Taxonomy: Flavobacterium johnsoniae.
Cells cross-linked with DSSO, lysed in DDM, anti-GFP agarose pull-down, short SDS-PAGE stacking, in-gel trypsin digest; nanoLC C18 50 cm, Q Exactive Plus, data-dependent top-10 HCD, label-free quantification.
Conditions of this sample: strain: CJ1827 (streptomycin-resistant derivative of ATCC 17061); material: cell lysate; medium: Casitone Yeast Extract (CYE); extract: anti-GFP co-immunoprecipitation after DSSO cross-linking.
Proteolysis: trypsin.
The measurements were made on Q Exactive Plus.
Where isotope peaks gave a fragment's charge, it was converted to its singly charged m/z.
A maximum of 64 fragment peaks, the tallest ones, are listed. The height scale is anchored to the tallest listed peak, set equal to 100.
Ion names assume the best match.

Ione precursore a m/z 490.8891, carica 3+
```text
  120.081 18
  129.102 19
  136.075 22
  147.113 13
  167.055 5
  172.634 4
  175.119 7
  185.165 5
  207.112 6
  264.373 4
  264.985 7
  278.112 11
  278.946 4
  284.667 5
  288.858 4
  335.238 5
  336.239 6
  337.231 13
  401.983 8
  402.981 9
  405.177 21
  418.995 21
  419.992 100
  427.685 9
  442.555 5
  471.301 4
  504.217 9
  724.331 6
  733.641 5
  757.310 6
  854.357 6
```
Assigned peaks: y1 +K = 147.113, y3(2+) +EH = 207.112, y6 +DDN = 757.310, y7 +P = 854.357, y7(2+) = 427.685, b5 = 504.217, y1-H2O = 129.102
Best candidate: M[+15.9949]ADLGIPDDNEHK
Certainty: 80%
Observed mass: 1469.645 Da